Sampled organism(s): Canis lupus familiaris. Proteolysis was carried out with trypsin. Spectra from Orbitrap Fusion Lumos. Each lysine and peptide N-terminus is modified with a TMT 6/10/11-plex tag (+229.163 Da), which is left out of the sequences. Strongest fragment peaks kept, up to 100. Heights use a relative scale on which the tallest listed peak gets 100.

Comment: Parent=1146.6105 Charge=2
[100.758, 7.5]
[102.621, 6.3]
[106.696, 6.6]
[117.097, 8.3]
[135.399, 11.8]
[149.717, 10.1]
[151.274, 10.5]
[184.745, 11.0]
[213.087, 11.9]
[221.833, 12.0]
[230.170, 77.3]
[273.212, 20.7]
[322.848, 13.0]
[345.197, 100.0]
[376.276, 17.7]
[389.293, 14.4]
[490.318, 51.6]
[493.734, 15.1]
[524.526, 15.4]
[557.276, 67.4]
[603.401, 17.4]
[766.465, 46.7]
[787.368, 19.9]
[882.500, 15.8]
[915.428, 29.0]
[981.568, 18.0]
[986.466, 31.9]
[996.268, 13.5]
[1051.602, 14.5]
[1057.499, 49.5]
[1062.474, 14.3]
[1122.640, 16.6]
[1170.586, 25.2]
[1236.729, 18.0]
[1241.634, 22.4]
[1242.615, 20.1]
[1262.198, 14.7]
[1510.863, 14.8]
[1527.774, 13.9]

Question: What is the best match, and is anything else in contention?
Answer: DPDTEQAALAAVDYINK, high, 99%

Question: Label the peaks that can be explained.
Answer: internal PD = 213.09; tag ion = 230.17; b1 = 345.20; y1 = 376.28; y2 = 490.32; b3 = 557.28; y3 = 603.40; y4 = 766.47; b5 = 787.37; b6 = 915.43; b7 = 986.47; y7 = 1051.60; b8 = 1057.50; y8 = 1122.64; b9 = 1170.59; b10 = 1241.63

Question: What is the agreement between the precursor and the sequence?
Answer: Theoretical m/z = 1146.6098, thus error = +0.6 ppm.

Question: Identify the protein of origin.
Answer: Alpha-2-HS-glycoprotein (AHSG, P12763, Bos taurus), residues 34 to 50.

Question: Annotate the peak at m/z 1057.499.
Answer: That's b8 at m/z 1057.499, in other words the first 8 residues (DPDTEQAA), charge 1+.